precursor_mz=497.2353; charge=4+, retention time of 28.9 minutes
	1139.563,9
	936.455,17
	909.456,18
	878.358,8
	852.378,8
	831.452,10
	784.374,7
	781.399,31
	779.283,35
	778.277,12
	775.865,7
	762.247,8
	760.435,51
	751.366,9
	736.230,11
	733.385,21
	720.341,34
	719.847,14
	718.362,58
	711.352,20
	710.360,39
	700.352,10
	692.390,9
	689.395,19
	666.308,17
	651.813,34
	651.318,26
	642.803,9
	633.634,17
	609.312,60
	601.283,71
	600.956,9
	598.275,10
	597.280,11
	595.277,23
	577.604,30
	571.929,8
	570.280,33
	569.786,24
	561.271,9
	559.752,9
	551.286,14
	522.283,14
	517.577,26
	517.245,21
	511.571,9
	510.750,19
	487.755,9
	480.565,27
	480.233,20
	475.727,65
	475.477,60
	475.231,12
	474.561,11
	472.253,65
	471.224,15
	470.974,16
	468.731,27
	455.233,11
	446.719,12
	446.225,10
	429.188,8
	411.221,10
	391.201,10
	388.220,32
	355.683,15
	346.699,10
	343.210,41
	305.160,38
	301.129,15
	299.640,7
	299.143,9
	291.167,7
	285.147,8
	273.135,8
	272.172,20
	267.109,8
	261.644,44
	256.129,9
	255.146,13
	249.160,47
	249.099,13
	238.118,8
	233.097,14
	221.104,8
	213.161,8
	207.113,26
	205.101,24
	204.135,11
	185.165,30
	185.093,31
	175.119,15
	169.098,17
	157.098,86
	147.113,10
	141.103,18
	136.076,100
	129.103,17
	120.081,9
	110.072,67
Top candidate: SPAYQ[Deamidated]HYTQQATHEAPR
Assignment confidence: 70%
Other possibilities: SPAYQHYTQ[Deamidated]QATHEAPR (25%)
Localization is not certain.
Protein: Transmembrane protein 184A (TMEM184A, Q6ZMB5)
Residues: 368-384
Fragment assignments (first sequence): immonium H = 110.072; immonium Y = 136.076; internal PA-CO = 141.103; a2 = 157.098; internal PA = 169.098; y1 = 175.119; b2 = 185.093; b3-H2O = 238.118; y2-NH3 = 255.146; b3 = 256.129; internal Q[Deamidated]H = 267.109; y2 = 272.172; internal HY-CO = 273.135; internal HY = 301.129; y5^2 = 305.160; y3 = 343.210; y6^2 = 355.683; y7^2 = 391.201; y8-H2O^2 = 446.225; y8-NH3^2 = 446.719; y8^2 = 455.233; y4 = 472.253; y16^4 = 475.477; y16^4 iso1 = 475.727; y12^3 = 480.233; y12^3 iso1 = 480.565; y9-NH3^2 = 510.750; y10-NH3^2 = 561.271; y10^2 = 569.786; y14^3 = 577.604; y15^3 = 601.283; y5 = 609.312; y16^3 = 633.634; y11-NH3^2 = 642.803; y11^2 = 651.318; y6 = 710.360; y12^2 = 719.847; y7 = 781.399; y13^2 = 784.374; y8 = 909.456

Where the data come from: The sample is from Homo sapiens. Method used for fragmentation: HCD.